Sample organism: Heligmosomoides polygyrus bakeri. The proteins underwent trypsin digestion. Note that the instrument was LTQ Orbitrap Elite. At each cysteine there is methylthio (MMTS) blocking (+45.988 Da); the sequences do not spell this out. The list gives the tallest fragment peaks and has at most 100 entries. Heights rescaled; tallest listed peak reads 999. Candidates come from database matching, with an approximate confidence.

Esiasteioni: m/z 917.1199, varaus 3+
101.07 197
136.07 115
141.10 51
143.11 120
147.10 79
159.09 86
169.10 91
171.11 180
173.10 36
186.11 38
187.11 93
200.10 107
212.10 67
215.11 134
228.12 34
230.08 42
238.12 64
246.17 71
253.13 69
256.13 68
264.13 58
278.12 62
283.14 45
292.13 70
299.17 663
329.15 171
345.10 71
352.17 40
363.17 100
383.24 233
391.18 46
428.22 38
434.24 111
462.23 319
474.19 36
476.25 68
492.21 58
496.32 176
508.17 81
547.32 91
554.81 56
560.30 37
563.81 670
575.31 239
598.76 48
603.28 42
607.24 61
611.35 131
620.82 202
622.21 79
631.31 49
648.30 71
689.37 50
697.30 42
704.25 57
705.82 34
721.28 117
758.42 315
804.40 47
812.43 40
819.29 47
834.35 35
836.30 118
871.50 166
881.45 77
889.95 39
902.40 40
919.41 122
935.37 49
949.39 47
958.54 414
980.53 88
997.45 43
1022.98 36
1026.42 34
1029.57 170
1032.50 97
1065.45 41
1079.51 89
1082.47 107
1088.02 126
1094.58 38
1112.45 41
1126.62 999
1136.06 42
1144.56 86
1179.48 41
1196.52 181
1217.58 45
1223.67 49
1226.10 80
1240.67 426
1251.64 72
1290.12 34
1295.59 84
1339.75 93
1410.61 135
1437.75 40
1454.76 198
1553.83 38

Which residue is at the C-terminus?
Residue: lysine (K).

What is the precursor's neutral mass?
Multiplying (m/z − 1.00728) by 3 gives a neutral mass of 2748.338 Da.

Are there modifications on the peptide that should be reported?
No, nothing to report.

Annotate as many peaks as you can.
383.24 y3
496.32 y4
611.35 y5
758.42 y6
871.50 y7
958.54 y8
1029.57 y9
1126.62 y10
563.81 y10^2
1240.67 y11
1339.75 y12
1454.76 y13
1553.83 y14
1088.02 y19^2
1144.56 y20^2
1226.10 y21^2
1290.12 y22^2
171.11 b2
299.17 b3
462.23 b4
575.31 b5
689.37 b6
804.40 b7
919.41 b8
1082.47 b9
1196.52 b10
1295.59 b11
1410.61 b12
554.81 y10-H2O^2
1437.75 y13-NH3
1079.51 y19-NH3^2
1136.06 y20-NH3^2
1217.58 y21-NH3^2
902.40 b8-NH3
1065.45 b9-NH3
1179.48 b10-NH3
434.24 a4
547.32 a5
141.10 internal-PA-CO
169.10 internal-PA
200.10 internal-AQ
212.10 internal-NP
230.08 internal-ND
238.12 internal-PAS-H2O
256.13 internal-PAS
264.13 internal-QY-CO
283.14 internal-NPA
292.13 internal-QY
329.15 internal-NVD
345.10 internal-NDD
363.17 internal-AQY
428.22 internal-NVDV
476.25 internal-AQYI
492.21 internal-DYNV
508.17 internal-NDDY
631.31 internal-PASIFD
101.07 immonium Q
136.07 immonium Y

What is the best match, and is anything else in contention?
VAQYINDDYNVDVNPASIFDIHVK (0.99)

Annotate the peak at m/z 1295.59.
The peak at m/z 1295.59 belongs to b11, i.e. the first 11 residues (VAQYINDDYNV), charge 1+.

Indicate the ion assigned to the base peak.
m/z 1126.62 is assigned as y10, that is, the last 10 residues (PASIFDIHVK), charge 1+.

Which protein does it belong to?
Alpha-1,4 glucan phosphorylase (HPBE_LOCUS17290, A0A3P8EHV5), residues 570 to 593.

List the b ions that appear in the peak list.
b2, b3, b4, b5, b6, b7, b8, b9, b10, b11 and b12.